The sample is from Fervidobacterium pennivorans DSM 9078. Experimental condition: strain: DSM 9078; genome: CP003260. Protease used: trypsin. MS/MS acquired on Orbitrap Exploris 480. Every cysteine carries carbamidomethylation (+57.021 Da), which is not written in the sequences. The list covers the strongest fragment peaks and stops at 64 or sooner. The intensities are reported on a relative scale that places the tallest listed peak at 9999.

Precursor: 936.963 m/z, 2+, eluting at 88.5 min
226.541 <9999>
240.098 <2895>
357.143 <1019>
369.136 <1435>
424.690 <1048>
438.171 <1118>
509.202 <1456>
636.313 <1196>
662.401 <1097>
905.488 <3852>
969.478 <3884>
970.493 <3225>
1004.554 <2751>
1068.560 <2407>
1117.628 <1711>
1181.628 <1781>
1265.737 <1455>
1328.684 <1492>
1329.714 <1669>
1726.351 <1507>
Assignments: {"y6": 636.313, "y9 +GYI": 969.478, "y10 +V": 1068.560, "y11 +L": 1181.628, "y12 +F": 1328.684, "y10-CH4SO": 1004.554, "y11-CH4SO": 1117.628, "b2-H2O": 240.098, "b3-H2O": 369.136}
Peptide candidates:
  EQESAFLVGYIAAAM(ox)TR (confidence 90%)
PTMs: oxidation on M15 | Calculated mass: 1871.9087 Da | Cleavages seen: 5 of 16 | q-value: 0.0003 | Order not fixed by the main ion series: E1-A5, G9-I11, A12-R17